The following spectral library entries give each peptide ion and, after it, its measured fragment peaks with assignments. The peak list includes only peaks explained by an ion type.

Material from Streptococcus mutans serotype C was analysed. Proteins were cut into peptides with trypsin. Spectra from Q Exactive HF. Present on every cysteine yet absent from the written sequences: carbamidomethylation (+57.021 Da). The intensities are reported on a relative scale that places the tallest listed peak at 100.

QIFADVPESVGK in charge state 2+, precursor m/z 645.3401
616.329 -> 100 (y6) | 120.081 -> 75 (immonium F) | 214.155 -> 69 (a2) | 197.129 -> 32 (internal-VP) | 334.139 -> 31 (internal-FAD)
1048.524 -> 29 (y10) | 129.102 -> 28 (y1-H2O) | 715.399 -> 24 (y7) | 901.453 -> 23 (y9) | 372.189 -> 22 (b3-NH3)
204.134 -> 19 (y2) | 830.422 -> 19 (y8) | 147.112 -> 19 (y1) | 390.233 -> 17 (y4) | 557.271 -> 16 (b5-H2O)
242.149 -> 15 (b2) | 224.138 -> 15 (b2-H2O) | 314.134 -> 12 (internal-PES) | 102.055 -> 12 (immonium E) | 130.086 -> 11 (y1-NH3)
227.102 -> 11 (internal-PE) | 558.258 -> 10 (b5-NH3) | 101.071 -> 10 (a1) | 219.114 -> 10 (internal-FA) | 225.122 -> 10 (b2-NH3)
413.202 -> 9 (internal-VPES) | 657.329 -> 9 (b6-NH3) | 296.124 -> 5 (internal-PES-H2O) | 169.133 -> 5 (internal-VP-CO) | 371.206 -> 5 (b3-H2O)
187.107 -> 4 (y2-NH3) | 636.835 -> 4 (precursor-H2O 2+ M+1) | 303.200 -> 4 (y3) | 191.117 -> 3 (internal-FA-CO) | 636.331 -> 3 (precursor-H2O 2+)
442.241 -> 3 (b4-H2O) | 598.322 -> 3 (y6-H2O) | 443.232 -> 3 (b4-NH3) | 389.219 -> 3 (b3) | 326.172 -> 3 (internal-VPE)
519.276 -> 3 (y5) | 470.220 -> 2 (internal-PESVG)
Confidence: 99%

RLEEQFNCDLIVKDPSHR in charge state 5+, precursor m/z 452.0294
496.262 -> 100 (y4) | 528.276 -> 42 (b4) | 656.331 -> 31 (b5) | 399.238 -> 30 (b3) | 270.192 -> 24 (b2)
611.295 -> 21 (y5) | 838.452 -> 18 (y7) | 739.385 -> 16 (y6) | 175.119 -> 16 (y1) | 242.198 -> 9 (a2)
248.634 -> 9 (y4 2+) | 500.280 -> 7 (a4) | 628.336 -> 6 (a5) | 312.180 -> 6 (y2) | 476.271 -> 6 (y8 2+)
370.195 -> 6 (y6 2+) | 419.724 -> 5 (y7 2+) | 371.239 -> 5 (a3)
Confidence: 99%